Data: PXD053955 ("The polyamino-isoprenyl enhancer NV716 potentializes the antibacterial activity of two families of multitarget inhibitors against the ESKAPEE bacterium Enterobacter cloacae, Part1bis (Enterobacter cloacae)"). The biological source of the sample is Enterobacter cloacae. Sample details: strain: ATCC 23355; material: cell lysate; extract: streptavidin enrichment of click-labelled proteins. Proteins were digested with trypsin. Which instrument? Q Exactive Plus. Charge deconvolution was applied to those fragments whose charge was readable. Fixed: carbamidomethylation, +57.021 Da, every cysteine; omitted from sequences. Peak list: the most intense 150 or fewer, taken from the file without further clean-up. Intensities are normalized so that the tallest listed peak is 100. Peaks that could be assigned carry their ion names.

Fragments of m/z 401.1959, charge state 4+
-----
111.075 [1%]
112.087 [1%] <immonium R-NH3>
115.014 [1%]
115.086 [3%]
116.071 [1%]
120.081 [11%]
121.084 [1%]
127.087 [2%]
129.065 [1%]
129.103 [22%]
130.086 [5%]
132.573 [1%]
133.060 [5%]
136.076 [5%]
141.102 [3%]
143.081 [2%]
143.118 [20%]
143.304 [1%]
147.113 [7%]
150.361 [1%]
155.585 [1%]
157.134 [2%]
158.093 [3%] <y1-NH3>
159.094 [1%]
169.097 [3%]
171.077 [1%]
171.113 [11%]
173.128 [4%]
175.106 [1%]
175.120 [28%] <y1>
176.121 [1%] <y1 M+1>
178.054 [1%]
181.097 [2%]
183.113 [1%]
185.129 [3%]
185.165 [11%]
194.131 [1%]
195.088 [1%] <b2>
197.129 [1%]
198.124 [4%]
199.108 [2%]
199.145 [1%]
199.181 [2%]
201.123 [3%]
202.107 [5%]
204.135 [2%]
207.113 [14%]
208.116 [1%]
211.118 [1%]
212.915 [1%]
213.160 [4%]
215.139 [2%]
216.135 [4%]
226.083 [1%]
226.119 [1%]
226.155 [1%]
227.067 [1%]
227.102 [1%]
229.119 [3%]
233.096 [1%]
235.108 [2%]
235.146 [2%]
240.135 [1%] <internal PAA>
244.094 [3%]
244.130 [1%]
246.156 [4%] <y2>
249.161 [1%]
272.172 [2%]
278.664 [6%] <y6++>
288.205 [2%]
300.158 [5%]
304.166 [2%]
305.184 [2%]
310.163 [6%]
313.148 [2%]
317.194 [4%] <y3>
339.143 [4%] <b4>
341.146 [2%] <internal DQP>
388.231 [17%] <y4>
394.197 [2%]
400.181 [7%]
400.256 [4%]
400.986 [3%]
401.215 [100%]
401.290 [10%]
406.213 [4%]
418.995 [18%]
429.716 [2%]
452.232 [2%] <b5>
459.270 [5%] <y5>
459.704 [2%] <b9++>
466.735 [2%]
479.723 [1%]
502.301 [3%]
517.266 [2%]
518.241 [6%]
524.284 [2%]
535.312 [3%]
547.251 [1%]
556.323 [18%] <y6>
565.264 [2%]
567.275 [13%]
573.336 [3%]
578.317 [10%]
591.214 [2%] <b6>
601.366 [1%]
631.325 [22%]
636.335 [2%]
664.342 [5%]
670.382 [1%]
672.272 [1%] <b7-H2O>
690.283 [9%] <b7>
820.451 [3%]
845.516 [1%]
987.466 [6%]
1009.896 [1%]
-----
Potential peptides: {"HGSGIDVIDQPAAAAR with an aluminium ion in place of three protons (+23.958 Da); the site is not settled": "90%"}
Source protein: Hydroxyacid dehydrogenase (HWQ14_06310, A0A7H8UBS4); Precursor neutral mass: 1600.754 Da